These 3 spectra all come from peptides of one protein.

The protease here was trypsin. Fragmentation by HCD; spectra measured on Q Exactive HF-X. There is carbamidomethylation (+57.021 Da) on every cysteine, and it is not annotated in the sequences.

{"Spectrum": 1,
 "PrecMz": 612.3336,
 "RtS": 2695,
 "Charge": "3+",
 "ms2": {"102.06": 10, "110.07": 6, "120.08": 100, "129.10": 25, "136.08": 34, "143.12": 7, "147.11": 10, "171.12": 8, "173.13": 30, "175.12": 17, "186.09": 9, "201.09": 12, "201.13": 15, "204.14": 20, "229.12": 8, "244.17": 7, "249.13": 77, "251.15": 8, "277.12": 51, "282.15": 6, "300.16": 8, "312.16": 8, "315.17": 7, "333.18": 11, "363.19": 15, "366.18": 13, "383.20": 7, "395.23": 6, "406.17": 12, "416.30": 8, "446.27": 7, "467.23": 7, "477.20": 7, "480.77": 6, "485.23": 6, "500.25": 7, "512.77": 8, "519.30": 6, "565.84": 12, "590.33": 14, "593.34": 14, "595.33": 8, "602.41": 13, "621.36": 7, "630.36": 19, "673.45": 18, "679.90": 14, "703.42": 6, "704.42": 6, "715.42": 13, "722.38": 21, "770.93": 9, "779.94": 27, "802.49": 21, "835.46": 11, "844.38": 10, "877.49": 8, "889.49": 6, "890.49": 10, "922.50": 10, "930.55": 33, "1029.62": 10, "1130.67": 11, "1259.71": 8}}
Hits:
1) FEEAVETVQEASVLKR | firm, 99%
Fragment ions: 120.08 immonium F, 249.13 a2, 277.12 b2, 930.55 y8, 173.13 int(TV-CO), 779.94 y14++, 802.49 y7, 630.36 y11++, 673.45 y6, 175.12 y1, 201.13 int(TV), 679.90 y12++, 602.41 y5, 715.42 y13++, 201.09 int(EA), 406.17 b3, 565.84 y10++, 1130.67 y10, 102.06 immonium E, 1029.62 y9, 770.93 y14-H2O++, 171.12 int(AV), 229.12 int(VE), 300.16 int(EAV), 1259.71 y11, 416.30 y3, 143.12 int(AV-CO), 477.20 b4, 621.36 y11-H2O++, 282.15 int(EAV-H2O)
Further peaks fit a co-eluting peptide: M[Oxidation]SHISTGGGASLEFIEGK, 3+, precursor 612.97. Ions: 147.11 y1, 204.14 y2, 333.18 y3, 446.27 y4, 485.23 b4, 593.34 y5, 722.38 y6, 835.46 y7, 844.38 b9, 922.50 y8

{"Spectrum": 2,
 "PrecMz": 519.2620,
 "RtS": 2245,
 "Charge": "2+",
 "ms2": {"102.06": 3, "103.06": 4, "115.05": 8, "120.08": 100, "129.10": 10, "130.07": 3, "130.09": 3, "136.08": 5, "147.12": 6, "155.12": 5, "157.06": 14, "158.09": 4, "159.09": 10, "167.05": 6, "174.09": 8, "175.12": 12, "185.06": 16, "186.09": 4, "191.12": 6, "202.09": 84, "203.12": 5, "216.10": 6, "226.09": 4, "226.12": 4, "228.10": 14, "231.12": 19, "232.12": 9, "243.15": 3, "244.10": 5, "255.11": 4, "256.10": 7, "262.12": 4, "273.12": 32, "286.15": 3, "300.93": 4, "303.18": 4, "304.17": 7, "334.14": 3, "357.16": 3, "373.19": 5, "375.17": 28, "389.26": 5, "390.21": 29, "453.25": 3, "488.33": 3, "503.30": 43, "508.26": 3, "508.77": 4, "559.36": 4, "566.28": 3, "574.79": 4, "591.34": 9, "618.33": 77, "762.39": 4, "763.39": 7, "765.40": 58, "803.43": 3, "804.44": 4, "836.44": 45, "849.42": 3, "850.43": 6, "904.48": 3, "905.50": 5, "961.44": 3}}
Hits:
1) SNAFDISQR | firm, 99%
Fragment ions: 120.08 immonium F, 202.09 b2, 618.33 y5, 765.40 y6, 836.44 y7, 503.30 y4, 273.12 b3, 390.21 y3, 185.06 b2-NH3, 175.12 y1, 174.09 a2, 256.10 b3-NH3, 216.10 int(SQ), 373.19 y3-NH3, 158.09 y1-NH3, 186.09 int(NA), 255.11 b3-H2O, 303.18 y2, 334.14 int(AFD), 243.15 y4-H2O++, 286.15 y2-NH3

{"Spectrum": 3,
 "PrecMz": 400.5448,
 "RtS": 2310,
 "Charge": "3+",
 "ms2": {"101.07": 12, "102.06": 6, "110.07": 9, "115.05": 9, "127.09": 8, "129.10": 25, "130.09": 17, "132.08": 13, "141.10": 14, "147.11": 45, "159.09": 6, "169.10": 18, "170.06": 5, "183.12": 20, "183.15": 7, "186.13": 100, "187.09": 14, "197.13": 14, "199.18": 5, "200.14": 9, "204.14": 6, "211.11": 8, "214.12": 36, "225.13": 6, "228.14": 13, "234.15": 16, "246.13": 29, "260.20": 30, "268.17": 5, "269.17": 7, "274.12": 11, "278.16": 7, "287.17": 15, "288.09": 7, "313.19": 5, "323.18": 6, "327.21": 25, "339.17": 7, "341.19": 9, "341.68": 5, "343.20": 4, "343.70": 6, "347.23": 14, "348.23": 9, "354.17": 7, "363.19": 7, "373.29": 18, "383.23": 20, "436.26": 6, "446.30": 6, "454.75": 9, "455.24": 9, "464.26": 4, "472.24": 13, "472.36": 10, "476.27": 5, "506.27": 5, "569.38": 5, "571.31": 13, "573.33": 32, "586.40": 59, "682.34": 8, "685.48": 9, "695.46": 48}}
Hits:
1) SWQVQVGHMK | firm, 99%
Fragment ions: 147.11 y1, 246.13 a2, 129.10 y1-H2O, 130.09 y1-NH3, 472.24 y4, 571.31 y5, 101.07 immonium Q, 274.12 b2, 110.07 immonium H, 455.24 y8-NH3++, 682.34 y6-NH3, 278.16 y2, 159.09 immonium W, 341.68 y6-NH3++

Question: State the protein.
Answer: Endonuclease MutS2 (mutSB, A0A1D2L830, Brochothrix thermosphacta).

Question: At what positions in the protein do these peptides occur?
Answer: SNAFDISQR (489-497), FEEAVETVQEASVLKR (537-552), SWQVQVGHMK (665-674).

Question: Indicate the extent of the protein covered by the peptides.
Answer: They cover 35 of 784 residues (4%).